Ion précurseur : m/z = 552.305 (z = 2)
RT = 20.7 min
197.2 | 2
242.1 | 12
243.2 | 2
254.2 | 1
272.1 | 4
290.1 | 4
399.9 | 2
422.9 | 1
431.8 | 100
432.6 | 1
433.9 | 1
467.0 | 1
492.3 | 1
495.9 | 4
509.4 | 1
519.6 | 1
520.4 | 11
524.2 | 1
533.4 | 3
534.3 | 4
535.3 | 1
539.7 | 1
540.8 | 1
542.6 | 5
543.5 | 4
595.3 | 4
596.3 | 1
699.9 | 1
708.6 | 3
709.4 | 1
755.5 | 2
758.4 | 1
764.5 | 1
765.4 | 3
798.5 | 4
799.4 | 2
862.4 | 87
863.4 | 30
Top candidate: LKPGIVM(+15.99)C(+71.04)R
How sure: 70%
Assignments: y4 at 595.3, y6 +GI at 765.4, y7 +P at 862.4, y7++ at 431.8, y8++ +K at 495.9, b2 +LK at 242.1, b5 +PGI at 509.4, b7 +VM(+15.99) at 755.5, y4 isotope at 596.3, y7 isotope at 863.4

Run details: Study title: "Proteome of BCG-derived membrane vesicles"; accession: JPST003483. Biological source: Mycobacterium tuberculosis variant bovis BCG. Sample conditions: strain: BCG; material: membrane vesicles; extract: SDS-PAGE in-gel tryptic digest. Digestion was done with trypsin. Spectra from LTQ Orbitrap Velos Pro. Fragment tolerance: 0.5 m/z.